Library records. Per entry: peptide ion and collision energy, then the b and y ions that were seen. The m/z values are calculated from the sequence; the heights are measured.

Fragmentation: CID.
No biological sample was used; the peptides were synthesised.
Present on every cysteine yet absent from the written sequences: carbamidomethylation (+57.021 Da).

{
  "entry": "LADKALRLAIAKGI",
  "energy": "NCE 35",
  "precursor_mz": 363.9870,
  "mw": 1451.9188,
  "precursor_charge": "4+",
  "mz": [185.128, 286.692, 318.203, 342.566, 379.577, 385.264, 388.255, 421.285, 423.606, 441.282, 447.286, 476.801, 477.827, 513.345, 572.377],
  "ab": [2, 6, 2, 2, 1, 6, 5, 2, 21, 12, 100, 7, 3, 4, 1],
  "ann": ["b2", "y6++", "b9+++", "y10+++", "b11+++", "y11+++", "y4", "y8++", "y12+++", "b8++", "y13+++", "b9++", "y9++", "y10++", "y6"]
}

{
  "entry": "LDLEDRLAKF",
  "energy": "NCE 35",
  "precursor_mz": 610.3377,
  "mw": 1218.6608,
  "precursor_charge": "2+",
  "mz": [229.118, 294.181, 342.202, 365.218, 371.690, 375.219, 428.232, 439.740, 463.751, 471.245, 478.302, 496.282, 527.798, 553.796, 586.272, 634.404, 742.373, 749.430, 855.457, 878.473, 926.494, 991.557, 1054.589, 1106.584],
  "ab": [6, 11, 3, 3, 1, 2, 2, 2, 3, 5, 7, 100, 51, 19, 12, 22, 6, 15, 16, 13, 95, 8, 8, 2],
  "ann": ["b2", "y2", "b3", "y3", "b6++", "y6++", "b7++", "y7++", "b8++", "b4", "y4", "y8++", "b9++", "y9++", "b5", "y5", "b6", "y6", "b7", "y7", "b8", "y8", "b9", "y9"]
}

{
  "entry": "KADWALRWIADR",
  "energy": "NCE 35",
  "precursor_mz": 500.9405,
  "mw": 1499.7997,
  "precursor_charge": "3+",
  "mz": [175.119, 200.139, 315.166, 361.183, 408.727, 421.238, 465.269, 474.267, 570.819, 593.828, 651.341, 660.346, 663.851, 686.860],
  "ab": [14, 2, 8, 6, 4, 6, 6, 6, 2, 75, 69, 10, 20, 100],
  "ann": ["y1", "b2", "b3", "y3", "y6++", "b7++", "y7++", "y4", "b9++", "y9++", "y10++", "y5", "b11++", "y11++"]
}